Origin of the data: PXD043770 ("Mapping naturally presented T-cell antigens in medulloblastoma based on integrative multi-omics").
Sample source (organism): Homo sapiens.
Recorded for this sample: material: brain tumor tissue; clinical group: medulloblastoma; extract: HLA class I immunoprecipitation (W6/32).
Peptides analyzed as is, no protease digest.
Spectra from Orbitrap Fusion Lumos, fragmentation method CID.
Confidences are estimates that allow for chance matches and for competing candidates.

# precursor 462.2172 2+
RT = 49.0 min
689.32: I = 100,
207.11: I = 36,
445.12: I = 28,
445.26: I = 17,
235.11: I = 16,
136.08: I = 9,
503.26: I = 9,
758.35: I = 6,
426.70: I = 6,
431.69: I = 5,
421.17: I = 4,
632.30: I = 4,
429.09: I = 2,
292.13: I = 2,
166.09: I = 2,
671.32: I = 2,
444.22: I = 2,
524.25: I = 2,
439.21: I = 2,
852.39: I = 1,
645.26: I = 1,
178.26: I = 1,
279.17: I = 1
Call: AYGESHLF, 0.99
Mods: none
Chemical formula: C43H58N10O13
Mass error: +1.5 ppm
Intensity explained: 77%
Backbone bonds with an ion: 6 of 7
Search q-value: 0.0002
Protein: Collagen alpha-1(VI) chain (COL6A1, P12109)
Residues: 997-1004
Species: Homo sapiens
Fragment assignments:
136.08,imm Y
166.09,y1
207.11,a2
235.11,b2
279.17,y2
292.13,b3
421.17,b4
426.70,y7²⁺
503.26,y4
632.30,y5
645.26,b6
671.32,y6-H2O
689.32,y6
758.35,b7
852.39,y7